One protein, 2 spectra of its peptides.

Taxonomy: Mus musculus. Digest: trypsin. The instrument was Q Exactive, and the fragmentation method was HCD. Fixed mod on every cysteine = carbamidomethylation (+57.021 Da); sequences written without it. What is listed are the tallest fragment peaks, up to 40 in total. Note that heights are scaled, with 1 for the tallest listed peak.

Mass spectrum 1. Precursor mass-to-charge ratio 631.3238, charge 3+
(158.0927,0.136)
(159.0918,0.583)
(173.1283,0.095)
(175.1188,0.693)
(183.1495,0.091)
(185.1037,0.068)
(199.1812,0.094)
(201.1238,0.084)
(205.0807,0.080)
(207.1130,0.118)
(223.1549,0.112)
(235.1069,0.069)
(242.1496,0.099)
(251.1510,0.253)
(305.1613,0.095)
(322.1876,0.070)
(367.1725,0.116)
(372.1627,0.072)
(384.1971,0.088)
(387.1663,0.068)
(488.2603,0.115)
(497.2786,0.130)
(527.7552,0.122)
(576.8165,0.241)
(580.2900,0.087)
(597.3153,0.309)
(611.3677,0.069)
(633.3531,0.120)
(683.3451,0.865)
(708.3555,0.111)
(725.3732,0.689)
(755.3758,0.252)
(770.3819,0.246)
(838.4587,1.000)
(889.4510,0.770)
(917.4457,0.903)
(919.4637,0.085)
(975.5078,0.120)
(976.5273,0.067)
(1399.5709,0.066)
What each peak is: 175.12 -> y1 +R, 322.19 -> y2 +F, 597.32 -> y4 +QF, 725.37 -> y5 +Q, 838.46 -> y6 +L, 975.51 -> y7 +H, 488.26 -> y7^2+, 185.10 -> b1 +(+27.99)-R, 384.20 -> b3 +AQ, 497.28 -> b4 +L, 683.35 -> b6 +AD, 770.38 -> b7 +S, 917.45 -> b8 +F, 527.76 -> b9^2+ +H, 158.09 -> y1-NH3, 305.16 -> y2-NH3, 580.29 -> y4-NH3, 708.36 -> y5-NH3, 367.17 -> b3-NH3, 889.45 -> a8, 207.11 -> internal SF-CO, 223.15 -> internal HL-CO, 235.11 -> internal SF, 242.15 -> internal QL, 251.15 -> internal HL
Interpretation: (+27.99)-RAQLADSFHLQQFFR
Probability correct: 0.85
Other candidates: something unlisted, 0.15

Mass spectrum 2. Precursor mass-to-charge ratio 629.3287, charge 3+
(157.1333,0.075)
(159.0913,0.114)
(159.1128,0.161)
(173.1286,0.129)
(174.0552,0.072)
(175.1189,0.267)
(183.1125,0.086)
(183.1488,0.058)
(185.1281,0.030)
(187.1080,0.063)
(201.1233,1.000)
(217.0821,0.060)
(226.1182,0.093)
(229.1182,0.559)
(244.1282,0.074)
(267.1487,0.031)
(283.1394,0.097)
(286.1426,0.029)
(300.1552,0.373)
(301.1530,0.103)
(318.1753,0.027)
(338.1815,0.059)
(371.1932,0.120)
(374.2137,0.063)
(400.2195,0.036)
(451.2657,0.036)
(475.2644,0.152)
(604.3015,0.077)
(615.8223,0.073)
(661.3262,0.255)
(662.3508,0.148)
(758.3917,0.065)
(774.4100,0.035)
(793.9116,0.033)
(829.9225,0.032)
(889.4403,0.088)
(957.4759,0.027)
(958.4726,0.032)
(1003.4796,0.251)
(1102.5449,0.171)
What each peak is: 175.12 -> y1 +R, 374.21 -> y3 +AQ, 475.26 -> y4 +T, 604.30 -> y5 +E, 661.33 -> y6 +G, 774.41 -> y7 +L, 889.44 -> y8 +S(+27.99), 1003.48 -> y9 +N, 1102.54 -> y10 +V, 615.82 -> y11^2+ +K, 758.39 -> y14^2+ +LGD, 793.91 -> y15^2+ +A, 229.12 -> b2 +DL, 300.16 -> b3 +A, 371.19 -> b4 +A, 201.12 -> a2, 157.13 -> internal LA-CO, 185.13 -> internal LA, 244.13 -> internal DK, 301.15 -> internal GDK, 400.22 -> internal GDKV
Interpretation: DLAALGDKVNS(+27.99)LGETAQR
Probability correct: 0.90

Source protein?
Spectrin alpha chain, non-erythrocytic 1 (Sptan1, P16546).